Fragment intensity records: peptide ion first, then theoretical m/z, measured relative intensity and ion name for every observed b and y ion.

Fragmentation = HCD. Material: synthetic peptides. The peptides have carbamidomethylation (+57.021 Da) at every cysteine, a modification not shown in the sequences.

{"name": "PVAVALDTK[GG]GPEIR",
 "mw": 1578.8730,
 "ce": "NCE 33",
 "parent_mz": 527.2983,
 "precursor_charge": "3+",
 "mass": [175.119, 197.128, 257.653, 268.166, 286.164, 288.203, 367.234, 407.233, 417.246, 438.271, 457.756, 514.298, 551.355, 571.320, 571.812, 607.330, 656.865, 666.382, 692.383, 767.430, 813.458, 914.505, 1029.532, 1142.616, 1213.654],
 "I": [80, 180, 50, 200, 20, 170, 120, 60, 30, 170, 80, 260, 70, 999, 30, 40, 10, 90, 30, 30, 150, 100, 150, 50, 60],
 "assignment": ["y1", "b2", "y4++", "b3", "y5++", "y2", "b4", "y6++", "y3", "b5", "y7++", "y4", "b6", "y5", "y9++", "y10++", "y11++", "b7", "y12++", "b8", "y6", "y7", "y8", "y9", "y10"]}

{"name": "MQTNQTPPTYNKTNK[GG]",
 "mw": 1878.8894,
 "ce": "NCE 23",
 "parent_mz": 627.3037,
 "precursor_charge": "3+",
 "mass": [260.106, 261.156, 361.154, 375.199, 441.227, 475.197, 476.246, 540.278, 588.804, 603.255, 604.341, 639.328, 703.357, 704.303, 718.384, 760.379, 801.356, 810.378, 810.902, 874.932, 881.448, 982.495, 1079.548, 1176.601],
 "I": [150, 50, 40, 20, 20, 20, 20, 30, 999, 70, 20, 70, 20, 220, 70, 40, 30, 10, 250, 30, 60, 60, 170, 160],
 "assignment": ["b2", "y1", "b3", "y2", "y6++", "b4", "y3", "y8++", "y9++", "b5", "y4", "y10++", "y11++", "b6", "y5", "y12++", "b7", "b14++", "y13++", "y14++", "y6", "y7", "y8", "y9"]}

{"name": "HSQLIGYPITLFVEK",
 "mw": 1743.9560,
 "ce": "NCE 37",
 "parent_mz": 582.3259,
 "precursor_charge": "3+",
 "mass": [147.113, 225.098, 276.155, 290.166, 318.677, 353.157, 375.224, 466.241, 473.784, 522.292, 579.325, 635.376, 636.346, 736.424, 799.410, 849.508, 946.561, 1166.646],
 "I": [180, 230, 250, 70, 60, 410, 280, 829, 180, 370, 210, 180, 999, 839, 430, 270, 490, 40],
 "assignment": ["y1", "b2", "y2", "b5++", "b6++", "b3", "y3", "b4", "y8++", "y4", "b5", "y5", "b6", "y6", "b7", "y7", "y8", "y10"]}

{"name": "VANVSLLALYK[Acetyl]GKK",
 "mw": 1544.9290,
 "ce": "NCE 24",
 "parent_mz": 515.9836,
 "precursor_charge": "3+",
 "mass": [147.113, 171.113, 285.156, 384.224, 481.805, 538.347, 581.863, 631.398, 665.398, 688.419, 723.938, 778.482, 849.519, 962.603, 1075.687, 1162.719],
 "I": [10, 140, 40, 10, 20, 20, 220, 140, 30, 999, 749, 30, 60, 30, 10, 30],
 "assignment": ["y1", "b2", "b3", "b4", "y8++", "y9++", "y10++", "y11++", "y5", "y12++", "y13++", "y6", "y7", "y8", "y9", "y10"]}

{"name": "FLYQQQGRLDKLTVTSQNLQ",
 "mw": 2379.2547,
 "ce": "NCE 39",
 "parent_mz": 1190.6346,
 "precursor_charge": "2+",
 "mass": [147.076, 260.160, 261.160, 374.203, 424.223, 552.282, 680.340, 689.367, 745.909, 796.433, 808.399, 1021.521, 1134.605, 1249.632, 1377.727, 1490.811, 1572.870, 1591.859, 1690.927, 1700.929],
 "I": [430, 190, 999, 50, 230, 120, 120, 20, 130, 50, 60, 230, 100, 839, 320, 80, 70, 80, 40, 30],
 "assignment": ["y1", "y2", "b2", "y3", "b3", "b4", "b5", "b11++", "b12++", "b13++", "b6", "b8", "b9", "b10", "b11", "b12", "y14", "b13", "b14", "y15"]}

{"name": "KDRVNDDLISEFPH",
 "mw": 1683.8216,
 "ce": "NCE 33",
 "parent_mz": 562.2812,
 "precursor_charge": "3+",
 "mass": [156.077, 244.129, 253.130, 307.174, 308.640, 364.688, 400.198, 422.201, 478.743, 479.237, 529.241, 535.285, 578.801, 613.342, 616.273, 643.323, 728.369, 729.357, 842.441, 843.396, 956.480, 957.468],
 "I": [450, 10, 999, 20, 20, 80, 130, 519, 300, 120, 50, 50, 20, 20, 410, 30, 50, 130, 20, 270, 180, 80],
 "assignment": ["y1", "b2", "y2", "b5++", "y5++", "b6++", "y3", "b7++", "b8++", "y8++", "y4", "b9++", "b10++", "b5", "y5", "b11++", "b6", "y6", "y7", "b7", "b8", "y8"]}

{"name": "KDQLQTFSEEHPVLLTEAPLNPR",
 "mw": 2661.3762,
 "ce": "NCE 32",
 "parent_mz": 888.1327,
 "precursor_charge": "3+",
 "mass": [175.119, 244.129, 272.172, 372.188, 386.215, 485.272, 499.299, 596.352, 613.330, 667.389, 672.315, 714.378, 720.841, 770.376, 796.431, 861.446, 897.479],
 "I": [386, 340, 568, 250, 159, 159, 45, 545, 114, 999, 227, 45, 68, 68, 340, 91, 749],
 "assignment": ["y1", "b2", "y2", "b3", "y3", "b4", "y4", "y5", "b5", "y6", "b11++", "b6", "b12++", "b13++", "y7", "b7", "y8"]}

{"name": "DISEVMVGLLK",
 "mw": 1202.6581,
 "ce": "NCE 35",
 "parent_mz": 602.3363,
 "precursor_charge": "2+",
 "mass": [147.113, 229.118, 260.197, 316.150, 373.281, 430.302, 445.193, 529.371, 544.261, 660.411, 759.480, 888.522, 975.554],
 "I": [97, 548, 161, 290, 97, 387, 64, 258, 32, 483, 483, 193, 999],
 "assignment": ["y1", "b2", "y2", "b3", "y3", "y4", "b4", "y5", "b5", "y6", "y7", "y8", "y9"]}

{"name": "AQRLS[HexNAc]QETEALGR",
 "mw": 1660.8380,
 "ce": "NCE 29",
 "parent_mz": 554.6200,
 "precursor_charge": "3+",
 "mass": [175.119, 200.103, 232.140, 345.224, 356.204, 416.262, 469.288, 545.304, 646.352, 731.878, 775.394, 903.453],
 "I": [320, 200, 290, 350, 330, 999, 60, 669, 929, 130, 310, 50],
 "assignment": ["y1", "b2", "y2", "y3", "b3", "y4", "b4", "y5", "y6", "y11++", "y7", "y8"]}

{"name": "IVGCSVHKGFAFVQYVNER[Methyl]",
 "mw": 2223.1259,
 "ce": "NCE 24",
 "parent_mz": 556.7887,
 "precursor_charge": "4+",
 "mass": [189.135, 213.160, 266.148, 270.181, 318.177, 347.680, 411.709, 430.212, 432.220, 435.225, 461.243, 468.248, 510.934, 531.289, 543.282, 565.289, 578.800, 616.312, 652.334, 671.332, 672.341, 694.352, 701.869, 704.355, 753.371, 765.898, 822.410, 847.430, 897.968, 921.479],
 "I": [40, 290, 60, 20, 50, 110, 80, 20, 609, 50, 30, 70, 160, 579, 20, 20, 60, 20, 360, 220, 30, 999, 350, 80, 20, 420, 320, 180, 20, 20],
 "assignment": ["y1", "b2", "y4++", "b3", "y2", "y5++", "y6++", "b4", "y3", "b12+++", "y7++", "b13+++", "b14+++", "y4", "b10++", "b15+++", "b11++", "b6", "b12++", "y17+++", "y11++", "y5", "b13++", "y18+++", "b7", "b14++", "y6", "b15++", "y15++", "y7"]}

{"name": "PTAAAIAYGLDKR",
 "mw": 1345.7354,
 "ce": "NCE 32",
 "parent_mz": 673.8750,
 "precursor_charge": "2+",
 "mass": [175.119, 199.108, 270.145, 303.214, 341.182, 412.219, 418.241, 468.269, 503.788, 525.303, 531.325, 539.306, 574.825, 588.346, 596.340, 625.349, 751.410, 759.404, 822.447, 935.531, 1006.568, 1044.536, 1077.605, 1148.642, 1249.690],
 "I": [370, 290, 360, 809, 420, 649, 30, 30, 30, 200, 30, 80, 150, 250, 110, 110, 460, 60, 999, 589, 490, 60, 260, 350, 170],
 "assignment": ["y1", "b2", "b3", "y2", "b4", "b5", "y3", "y8++", "y9++", "b6", "y4", "y10++", "y11++", "y5", "b7", "y12++", "y6", "b8", "y7", "y8", "y9", "b11", "y10", "y11", "y12"]}